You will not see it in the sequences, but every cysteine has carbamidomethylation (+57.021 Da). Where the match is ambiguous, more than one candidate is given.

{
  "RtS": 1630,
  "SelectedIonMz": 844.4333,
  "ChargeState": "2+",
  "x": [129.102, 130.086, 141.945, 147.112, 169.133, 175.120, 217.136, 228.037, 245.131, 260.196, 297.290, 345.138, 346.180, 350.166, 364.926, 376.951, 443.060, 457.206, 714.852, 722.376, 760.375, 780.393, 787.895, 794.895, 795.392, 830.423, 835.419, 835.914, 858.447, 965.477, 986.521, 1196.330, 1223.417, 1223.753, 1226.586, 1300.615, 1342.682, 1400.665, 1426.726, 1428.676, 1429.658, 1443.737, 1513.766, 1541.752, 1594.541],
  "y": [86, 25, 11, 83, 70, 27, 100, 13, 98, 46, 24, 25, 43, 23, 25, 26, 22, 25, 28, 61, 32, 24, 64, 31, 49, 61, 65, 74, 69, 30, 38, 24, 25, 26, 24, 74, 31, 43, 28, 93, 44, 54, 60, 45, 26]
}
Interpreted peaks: y1 +K at 147.112, y2 +I at 260.196, y7 at 830.423, y8 +R at 986.521, y11 +ENI at 1342.682, y12 +T at 1443.737, y12++ at 722.376, y13++ +M at 787.895, b2 +LM at 245.131, b3 +T at 346.180, b7 at 858.447, b11 at 1300.615, b12 +Q at 1428.676, b12++ at 714.852, b13 +I at 1541.752, y1-H2O at 129.102, y1-NH3 at 130.086, y12-NH3 at 1426.726, b4-H2O at 457.206, a2 at 217.136, a13 at 1513.766, p-H2O++ at 835.419, p-NH3++ at 835.914, TEN internal at 345.138
Peptide candidates:
1) LMTENIRPNACQIK: 0.99
PTMs: only the fixed ones
Backbone bonds with an ion: 8 of 13
Precursor neutral mass: 1686.852 Da
Order not shown by the fragments: E4-I6, P8-C11

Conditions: Recorded for this sample: run type: standard. Note that fragmentation was by HCD. Sample: chemically synthesised peptides.